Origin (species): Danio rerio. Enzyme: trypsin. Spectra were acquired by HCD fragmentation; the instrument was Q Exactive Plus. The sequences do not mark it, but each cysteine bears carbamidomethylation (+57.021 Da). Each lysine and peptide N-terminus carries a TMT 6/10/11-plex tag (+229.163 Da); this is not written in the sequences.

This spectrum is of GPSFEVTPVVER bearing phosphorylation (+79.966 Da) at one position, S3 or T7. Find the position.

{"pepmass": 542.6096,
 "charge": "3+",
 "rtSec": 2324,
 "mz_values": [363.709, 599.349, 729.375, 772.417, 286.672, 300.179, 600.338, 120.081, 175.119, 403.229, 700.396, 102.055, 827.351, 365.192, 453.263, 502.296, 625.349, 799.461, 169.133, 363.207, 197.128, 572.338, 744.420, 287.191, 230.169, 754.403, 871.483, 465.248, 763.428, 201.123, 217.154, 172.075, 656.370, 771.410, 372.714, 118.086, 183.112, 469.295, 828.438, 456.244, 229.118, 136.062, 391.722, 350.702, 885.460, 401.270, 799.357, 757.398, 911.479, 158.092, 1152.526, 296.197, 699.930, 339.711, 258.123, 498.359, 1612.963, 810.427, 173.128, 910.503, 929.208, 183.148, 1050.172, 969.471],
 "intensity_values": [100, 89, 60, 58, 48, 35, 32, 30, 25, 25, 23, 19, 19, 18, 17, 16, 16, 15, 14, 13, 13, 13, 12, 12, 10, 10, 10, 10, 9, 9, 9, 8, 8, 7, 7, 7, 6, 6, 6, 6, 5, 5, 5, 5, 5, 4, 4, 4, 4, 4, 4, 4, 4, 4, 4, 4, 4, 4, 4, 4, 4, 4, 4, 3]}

The answer is S3, corresponding to GPS[+79.9663]FEVTPVVER. The site that agrees with y6 at 700.396, y7 at 799.461 and b5 at 827.351 is S3 and not T7.

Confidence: 99%
Assignments: 102.06 E immonium, 120.08 F immonium, 158.09 y1-17, 169.13 internal PV-28, 173.13 internal VT-28, 175.12 y1, 183.11 internal VT-18, 197.13 internal PV, 201.12 internal VT, 229.12 internal EV, 230.17 tag ion, 287.19 b1, 296.20 internal PVV, 300.18 y5^2+, 350.70 y6^2+, 391.72 y7-17^2+, 403.23 y3, 453.26 b3-98, 456.24 y8-17^2+, 502.30 y4, 599.35 y5, 600.34 b4-98, 700.40 y6, 729.38 b5-98, 799.36 a5, 799.46 y7, 827.35 b5, 828.44 b6-98, 910.50 y8-18, 911.48 y8-17